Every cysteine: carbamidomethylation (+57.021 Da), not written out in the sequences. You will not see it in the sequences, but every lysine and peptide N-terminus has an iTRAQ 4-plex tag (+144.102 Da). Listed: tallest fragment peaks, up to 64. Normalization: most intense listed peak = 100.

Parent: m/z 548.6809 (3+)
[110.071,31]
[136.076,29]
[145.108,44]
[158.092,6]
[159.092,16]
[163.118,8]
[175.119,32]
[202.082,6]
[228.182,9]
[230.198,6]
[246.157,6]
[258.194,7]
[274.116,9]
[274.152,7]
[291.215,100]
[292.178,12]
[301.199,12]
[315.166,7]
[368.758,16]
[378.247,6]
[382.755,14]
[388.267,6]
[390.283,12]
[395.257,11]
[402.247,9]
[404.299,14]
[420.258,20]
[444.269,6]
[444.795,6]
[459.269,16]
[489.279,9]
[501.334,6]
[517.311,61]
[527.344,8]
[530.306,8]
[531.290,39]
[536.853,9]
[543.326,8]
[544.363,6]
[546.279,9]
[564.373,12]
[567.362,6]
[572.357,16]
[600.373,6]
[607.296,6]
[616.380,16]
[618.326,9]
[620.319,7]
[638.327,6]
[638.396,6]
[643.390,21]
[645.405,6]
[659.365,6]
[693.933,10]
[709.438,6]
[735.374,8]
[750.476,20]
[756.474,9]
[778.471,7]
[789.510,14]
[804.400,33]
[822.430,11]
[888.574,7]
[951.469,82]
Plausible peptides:
- LSNLALVKPEK 0.90
Chemical formula: C67[13C]9H134N17[15N]3O19 | Calculated monoisotopic mass: 1643.0347 Da | Mass error: -8.4 ppm | Matched intensity: 40% | Backbone bonds with an ion: 9 of 10 | Species: Mus musculus | Neutral mass: 1643.021 Da | Stretches of unproven order: S2-N3
Assigned peaks: {"whole tag": 145.108, "a1": 230.198, "b1": 258.194, "y1": 291.215, "int SNL": 315.166, "y4++": 395.257, "y2-H2O": 402.247, "y2": 420.258, "y5++": 444.795, "b3": 459.269, "y6++": 501.334, "y3": 517.311, "y7++": 536.853, "b8++": 564.373, "b4": 572.357, "b5": 643.390, "y10++": 693.933, "b6": 756.474, "y4": 789.510, "y5": 888.574}

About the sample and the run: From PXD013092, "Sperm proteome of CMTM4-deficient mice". Organism: Mus musculus. Conditions of this sample: material: sperm; itraq mix: Cmtm4 knockout and wild type. For digestion, trypsin was used. Acquisition instrument: Q Exactive.